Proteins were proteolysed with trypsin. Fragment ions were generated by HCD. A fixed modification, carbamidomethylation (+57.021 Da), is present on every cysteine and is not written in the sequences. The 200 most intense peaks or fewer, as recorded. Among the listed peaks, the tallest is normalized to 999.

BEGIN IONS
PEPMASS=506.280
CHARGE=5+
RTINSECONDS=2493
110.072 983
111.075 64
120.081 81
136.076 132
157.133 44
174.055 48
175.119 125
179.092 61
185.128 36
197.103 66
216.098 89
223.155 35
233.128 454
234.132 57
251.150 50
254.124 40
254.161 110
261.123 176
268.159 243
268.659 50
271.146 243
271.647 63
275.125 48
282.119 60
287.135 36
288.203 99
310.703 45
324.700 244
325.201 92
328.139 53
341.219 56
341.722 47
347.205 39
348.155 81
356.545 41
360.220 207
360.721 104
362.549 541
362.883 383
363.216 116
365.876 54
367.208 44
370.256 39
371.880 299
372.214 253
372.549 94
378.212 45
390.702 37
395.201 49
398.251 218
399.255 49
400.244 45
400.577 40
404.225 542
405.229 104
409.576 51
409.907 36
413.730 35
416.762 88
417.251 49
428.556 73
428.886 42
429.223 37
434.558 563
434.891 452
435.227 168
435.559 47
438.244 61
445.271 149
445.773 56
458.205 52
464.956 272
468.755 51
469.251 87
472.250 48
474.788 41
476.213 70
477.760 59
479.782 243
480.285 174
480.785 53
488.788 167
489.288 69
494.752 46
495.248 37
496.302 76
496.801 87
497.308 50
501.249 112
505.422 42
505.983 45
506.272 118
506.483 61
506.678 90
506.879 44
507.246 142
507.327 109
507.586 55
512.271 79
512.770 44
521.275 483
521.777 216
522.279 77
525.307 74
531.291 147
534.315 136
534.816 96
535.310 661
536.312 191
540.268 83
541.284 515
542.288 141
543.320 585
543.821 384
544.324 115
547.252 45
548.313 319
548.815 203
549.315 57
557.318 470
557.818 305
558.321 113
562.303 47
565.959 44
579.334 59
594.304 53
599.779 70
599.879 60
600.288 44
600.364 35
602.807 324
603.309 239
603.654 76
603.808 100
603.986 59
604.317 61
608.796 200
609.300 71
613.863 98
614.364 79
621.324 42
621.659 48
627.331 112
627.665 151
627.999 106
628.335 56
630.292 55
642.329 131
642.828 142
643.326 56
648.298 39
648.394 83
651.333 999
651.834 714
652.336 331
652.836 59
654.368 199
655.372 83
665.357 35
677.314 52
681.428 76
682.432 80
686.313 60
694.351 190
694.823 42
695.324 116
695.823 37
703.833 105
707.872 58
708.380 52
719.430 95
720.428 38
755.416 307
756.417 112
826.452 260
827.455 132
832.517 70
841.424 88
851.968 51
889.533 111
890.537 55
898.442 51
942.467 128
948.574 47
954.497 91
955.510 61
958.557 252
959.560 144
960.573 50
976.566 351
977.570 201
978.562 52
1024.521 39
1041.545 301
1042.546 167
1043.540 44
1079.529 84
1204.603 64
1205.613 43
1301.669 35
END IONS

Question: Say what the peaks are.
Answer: 175.119 y1, 347.205 y3, 404.225 y4, 541.284 y5, 271.146 y5^2, 654.368 y6, 755.416 y7, 378.212 y7^2, 826.452 y8, 413.730 y8^2, 477.760 y9^2, 1041.545 y10, 521.275 y10^2, 1204.603 y11, 602.807 y11^2, 1301.669 y12, 651.333 y12^2, 434.558 y12^3, 707.872 y13^2, 472.250 y13^3, 565.959 y16^3, 603.654 y17^3, 627.331 y18^3, 398.251 b3, 535.310 b4, 268.159 b4^2, 648.394 b5, 324.700 b5^2, 719.430 b6, 360.220 b6^2, 832.517 b7, 416.762 b7^2, 889.533 b8, 445.271 b8^2, 976.566 b9, 488.788 b9^2, 557.318 b10^2, 371.880 b10^3, 613.863 b11^2, 409.576 b11^3, 468.755 y9-H2O^2, 469.251 y9-NH3^2, 1024.521 y10-NH3, 512.271 y10-H2O^2, 642.329 y12-H2O^2, 958.557 b9-H2O, 479.782 b9-H2O^2, 548.313 b10-H2O^2, 370.256 a3, 948.574 a9, 157.133 internal LA-CO, 185.128 internal LA, 216.098 internal SQ, 223.155 internal HL-CO, 233.128 internal PY-CO, 251.150 internal HL, 261.123 internal PY, 282.119 internal GSH, 287.135 internal SQA, 348.155 internal PYS, 395.201 internal LGSH, 476.213 internal PYSQ, 547.252 internal PYSQA, 648.298 internal PYSQAT, 110.072 immonium H, 136.076 immonium Y, 111.075 immonium H M+1, 234.132 internal PY-CO M+1, 268.659 b4^2 M+1, 271.647 y5^2 M+1, 325.201 b5^2 M+1, 360.721 b6^2 M+1, 372.214 b10^3 M+1, 372.549 b10^3 M+2, 399.255 b3 M+1, 405.229 y4 M+1, 409.907 b11^3 M+1, 434.891 y12^3 M+1, 435.227 y12^3 M+2, 435.559 y12^3 M+3, 445.773 b8^2 M+1, 480.285 b9-H2O^2 M+1, 480.785 b9-H2O^2 M+2, 489.288 b9^2 M+1, 512.770 y10-H2O^2 M+1, 521.777 y10^2 M+1, 522.279 y10^2 M+2, 536.312 b4 M+1, 542.288 y5 M+1, 548.815 b10-H2O^2 M+1, 549.315 b10-H2O^2 M+2, 557.818 b10^2 M+1, 558.321 b10^2 M+2, 603.309 y11^2 M+1, 603.808 y11^2 M+2, 603.986 y17^3 M+1, 604.317 y17^3 M+2, 614.364 b11^2 M+1, 627.665 y18^3 M+1, 627.999 y18^3 M+2, 628.335 y18^3 M+3, 642.828 y12-H2O^2 M+1, 643.326 y12-H2O^2 M+2, 651.834 y12^2 M+1, 652.336 y12^2 M+2, 652.836 y12^2 M+3, 655.372 y6 M+1, 708.380 y13^2 M+1, 720.428 b6 M+1, 756.417 y7 M+1, 827.455 y8 M+1, 890.537 b8 M+1, 959.560 b9-H2O M+1, 977.570 b9 M+1, 1042.546 y10 M+1, 1043.540 y10 M+2, 1205.613 y11 M+1

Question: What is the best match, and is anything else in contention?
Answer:
#1 RLQHLALGSHLPYSQATLHGTAR - near certain, 99%

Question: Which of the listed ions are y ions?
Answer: y1, y3, y4, y5, y6, y7, y8, y9, y10, y11, y12, y13, y16, y17 and y18.

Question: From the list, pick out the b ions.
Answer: b3, b4, b5, b6, b7, b8, b9, b10 and b11.